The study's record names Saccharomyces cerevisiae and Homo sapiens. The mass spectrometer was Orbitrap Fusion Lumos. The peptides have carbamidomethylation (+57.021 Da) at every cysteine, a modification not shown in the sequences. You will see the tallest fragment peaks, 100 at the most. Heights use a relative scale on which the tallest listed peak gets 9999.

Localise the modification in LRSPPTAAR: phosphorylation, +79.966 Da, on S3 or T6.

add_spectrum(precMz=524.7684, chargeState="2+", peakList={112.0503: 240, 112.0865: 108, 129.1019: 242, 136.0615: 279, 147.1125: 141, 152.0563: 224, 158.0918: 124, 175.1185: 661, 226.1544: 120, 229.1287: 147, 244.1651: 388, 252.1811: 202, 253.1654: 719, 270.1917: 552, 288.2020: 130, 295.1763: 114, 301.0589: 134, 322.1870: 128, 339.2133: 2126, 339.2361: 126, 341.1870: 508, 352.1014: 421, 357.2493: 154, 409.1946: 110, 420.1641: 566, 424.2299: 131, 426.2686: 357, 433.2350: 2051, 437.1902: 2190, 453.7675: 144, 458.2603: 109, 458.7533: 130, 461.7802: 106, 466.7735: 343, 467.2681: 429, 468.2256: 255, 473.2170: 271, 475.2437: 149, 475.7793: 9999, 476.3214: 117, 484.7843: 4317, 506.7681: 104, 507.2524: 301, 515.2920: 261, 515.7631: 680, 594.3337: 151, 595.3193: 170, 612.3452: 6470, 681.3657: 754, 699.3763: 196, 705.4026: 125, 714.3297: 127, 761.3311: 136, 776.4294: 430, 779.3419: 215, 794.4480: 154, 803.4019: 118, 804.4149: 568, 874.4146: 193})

The modification is placed on S3, which gives LRS[+79.9663]PPTAAR. Localization to S3 is in line with b3 at 437.1902, y5 at 515.2920 and y6 at 612.3452; localization to T6 is not.

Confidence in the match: very high
Marked peaks:
m/z 112.0865: immonium R-NH3
m/z 158.0918: y1-NH3
m/z 175.1185: y1
m/z 229.1287: y2-NH3
m/z 252.1811: b2-H2O
m/z 253.1654: b2-NH3
m/z 270.1917: b2
m/z 339.2133: b3-H3PO4
m/z 341.1870: y7-H3PO4++
m/z 409.1946: a3
m/z 420.1641: b3-NH3
m/z 437.1902: b3
m/z 468.2256: y8++
m/z 475.7793: precursor-H3PO4++
m/z 515.2920: y5
m/z 515.7631: precursor-H2O++
m/z 594.3337: y6-H2O
m/z 595.3193: y6-NH3
m/z 612.3452: y6
m/z 681.3657: y7-H3PO4
m/z 705.4026: b7-H3PO4
m/z 714.3297: b6-H2O
m/z 761.3311: y7-H2O
m/z 779.3419: y7
m/z 874.4146: b8